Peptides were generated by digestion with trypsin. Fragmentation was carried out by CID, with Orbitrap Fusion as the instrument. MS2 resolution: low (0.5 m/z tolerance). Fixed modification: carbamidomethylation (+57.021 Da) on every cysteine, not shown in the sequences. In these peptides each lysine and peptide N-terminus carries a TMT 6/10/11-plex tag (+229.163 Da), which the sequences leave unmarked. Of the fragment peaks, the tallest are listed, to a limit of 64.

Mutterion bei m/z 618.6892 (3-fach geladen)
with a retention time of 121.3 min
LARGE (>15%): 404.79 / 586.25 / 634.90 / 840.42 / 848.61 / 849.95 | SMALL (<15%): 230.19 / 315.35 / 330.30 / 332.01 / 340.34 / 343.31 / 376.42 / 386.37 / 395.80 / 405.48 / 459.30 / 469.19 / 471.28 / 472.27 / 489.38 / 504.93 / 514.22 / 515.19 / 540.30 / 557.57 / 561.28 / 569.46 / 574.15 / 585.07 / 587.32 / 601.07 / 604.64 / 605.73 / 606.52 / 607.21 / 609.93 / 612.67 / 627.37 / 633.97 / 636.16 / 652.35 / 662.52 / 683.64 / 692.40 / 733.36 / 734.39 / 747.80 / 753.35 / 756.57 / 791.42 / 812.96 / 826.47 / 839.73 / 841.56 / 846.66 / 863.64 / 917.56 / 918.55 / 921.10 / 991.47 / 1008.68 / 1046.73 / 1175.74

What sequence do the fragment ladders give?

Precursor at m/z 618.6892 and 3+, hence neutral mass 1853.046 Da.

b ions read from the N-terminal end; the starting point is a proton (1.007):
b1 343.31: +342.30 = L/I with the terminal +229.16
b2 471.28: +127.97 = Q
b3 586.25: +114.97 = D
b4 733.36: +147.11 = F
b5 846.66: +113.30 = L/I
b6 917.56: +70.90 = A
b7 1046.73: +129.17 = E
b8 1175.74: +129.01 = E
MH+ minus water minus the last b ion: 660.30 = a gap that this step does not resolve

Together the steps give LQDFLAEE[gap 660.30], with each open stretch written as its mass. Each L may be isoleucine.

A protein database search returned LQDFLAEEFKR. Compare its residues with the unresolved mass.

660.30 = FK[TMT6plex]R (calculated 660.427)
Peptide mass: 1853.045 Da (calculated).

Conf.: 99%
Peak assignments: 340.34 y(3)^2; 343.31 b(1); 404.79 y(4)^2; 471.28 b(2); 561.28 y(7)^2; 586.25 b(3); 587.32 b(3) iso1; 634.90 y(8)^2; 692.40 y(9)^2; 733.36 b(4); 734.39 b(4) iso1; 756.57 y(10)^2; 791.42 y(4)-NH3; 840.42 b(10)^2; 846.66 b(5); 917.56 b(6); 918.55 b(6) iso1; 1008.68 y(6); 1046.73 b(7); 1175.74 b(8)